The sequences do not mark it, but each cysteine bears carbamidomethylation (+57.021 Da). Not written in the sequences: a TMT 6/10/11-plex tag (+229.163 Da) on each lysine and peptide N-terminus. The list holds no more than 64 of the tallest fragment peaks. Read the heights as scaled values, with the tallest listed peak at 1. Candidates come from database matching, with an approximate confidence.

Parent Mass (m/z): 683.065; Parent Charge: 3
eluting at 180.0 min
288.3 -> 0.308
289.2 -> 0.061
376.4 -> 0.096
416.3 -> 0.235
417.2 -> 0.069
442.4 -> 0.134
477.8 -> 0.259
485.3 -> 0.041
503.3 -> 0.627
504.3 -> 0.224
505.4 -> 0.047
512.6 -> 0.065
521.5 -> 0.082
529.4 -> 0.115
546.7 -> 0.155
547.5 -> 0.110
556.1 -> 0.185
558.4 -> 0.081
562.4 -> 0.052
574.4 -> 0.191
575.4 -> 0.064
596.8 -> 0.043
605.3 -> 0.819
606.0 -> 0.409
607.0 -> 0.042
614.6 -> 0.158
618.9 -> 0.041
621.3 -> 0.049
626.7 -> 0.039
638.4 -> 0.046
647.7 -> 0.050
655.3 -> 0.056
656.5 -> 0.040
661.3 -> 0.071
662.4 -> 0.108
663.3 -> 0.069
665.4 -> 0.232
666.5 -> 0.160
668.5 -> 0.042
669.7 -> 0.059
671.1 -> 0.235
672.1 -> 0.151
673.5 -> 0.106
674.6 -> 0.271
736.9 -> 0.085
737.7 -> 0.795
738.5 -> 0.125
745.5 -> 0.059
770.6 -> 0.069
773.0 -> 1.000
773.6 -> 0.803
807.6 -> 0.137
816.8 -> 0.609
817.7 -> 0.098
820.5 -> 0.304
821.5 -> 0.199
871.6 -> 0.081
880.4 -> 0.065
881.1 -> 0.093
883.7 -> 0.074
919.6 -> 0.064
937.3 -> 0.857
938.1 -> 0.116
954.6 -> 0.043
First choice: N(deam)QLLAIASSVFVASQLR 85%; or NQ(deam)LLAIASSVFVASQLR 15%
Modifications: deamidation on N1
Molecular formula: C89[13C]4H156N23[15N]O27
Calculated monoisotopic mass: 2046.1676 Da
Explained intensity: 61%
Bonds covered: 12 of 16
Source protein: Propionyl-CoA carboxylase alpha chain, mitochondrial (Pcca, Q91ZA3)
Residues: 519-535
Neutral mass: 2046.173 Da
Order taken from the database: N1-A5
Annotation for the first candidate:
- 288.3: y2
- 416.3: y3
- 417.2: y3 13C
- 485.3: y4-18
- 503.3: y4
- 504.3: y4 13C
- 521.5: b8^2
- 556.1: b9-18^2
- 558.4: a3
- 574.4: y5
- 575.4: y5 13C
- 605.3: b10-18^2
- 614.6: b10^2
- 673.5: y6
- 737.7: b12^2
- 770.6: b5
- 773.0: b13^2
- 807.6: b14-18^2
- 816.8: b14^2
- 820.5: y7
- 821.5: y7 13C
- 871.6: b15-18^2
- 883.7: b6
- 919.6: y8
- 937.3: b16^2
- 954.6: b7

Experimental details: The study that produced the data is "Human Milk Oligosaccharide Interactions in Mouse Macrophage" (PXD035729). The sample was obtained from Mus musculus. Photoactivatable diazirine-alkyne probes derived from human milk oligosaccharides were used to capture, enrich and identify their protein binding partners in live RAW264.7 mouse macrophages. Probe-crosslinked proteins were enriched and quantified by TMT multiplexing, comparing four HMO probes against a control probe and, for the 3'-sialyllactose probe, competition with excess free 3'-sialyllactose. Sample details: strain: RAW 264.7; material: macrophage cells; extract: streptavidin enrichment of probe-crosslinked proteins. Proteins were digested with trypsin. Fragment ions were generated by CID. MS2 resolution: low (0.5 m/z tolerance).